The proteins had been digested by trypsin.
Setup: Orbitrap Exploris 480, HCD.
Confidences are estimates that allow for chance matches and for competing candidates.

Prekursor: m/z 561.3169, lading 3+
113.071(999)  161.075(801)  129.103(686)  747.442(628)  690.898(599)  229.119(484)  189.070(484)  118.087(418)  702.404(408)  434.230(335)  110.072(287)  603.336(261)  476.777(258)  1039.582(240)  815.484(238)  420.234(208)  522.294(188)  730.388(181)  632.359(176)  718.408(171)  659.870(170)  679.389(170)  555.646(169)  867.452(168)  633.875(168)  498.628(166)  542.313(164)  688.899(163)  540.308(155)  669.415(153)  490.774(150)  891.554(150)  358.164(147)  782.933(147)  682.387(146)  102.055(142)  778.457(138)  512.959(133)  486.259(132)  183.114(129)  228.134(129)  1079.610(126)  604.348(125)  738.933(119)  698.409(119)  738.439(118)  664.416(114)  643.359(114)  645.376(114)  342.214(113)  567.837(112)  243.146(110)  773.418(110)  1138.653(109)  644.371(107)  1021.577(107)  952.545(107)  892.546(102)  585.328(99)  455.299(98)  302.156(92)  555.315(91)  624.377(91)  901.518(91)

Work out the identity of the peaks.
102.055 [Imm-E], 110.072 [Imm-H], 118.087 [y1], 161.075 [a2], 189.070 [b2], 228.134 [IN internal], 229.119 [y2-H2O], 243.146 [NK internal], 302.156 [b3], 342.214 [NKV internal], 358.164 [y3-H2O], 434.230 [b8++], 455.299 [INKV internal], 476.777 [y8++], 486.259 [KVEE internal], 490.774 [b9++], 498.628 [y13+++], 540.308 [b10++], 542.313 [y14+++], 555.315 [precursor-H2O+++], 555.646 [precursor-NH3+++], 585.328 [y5-H2O], 603.336 [y5], 604.348 [b11++], 633.875 [y11++], 643.359 [b6], 645.376 [b12-NH3++], 682.387 [y12-NH3++], 690.898 [y12++], 702.404 [y6], 718.408 [b13++], 730.388 [b7], 738.439 [y13-H2O++], 738.933 [y13-NH3++], 747.442 [y13++], 782.933 [b14++], 815.484 [y7], 867.452 [b8], 952.545 [y8], 1021.577 [y9-H2O], 1039.582 [y9], 1079.610 [b10], 1138.653 [y10]

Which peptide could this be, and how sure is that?
GMINKVSHLVKVEEV - secure, 99%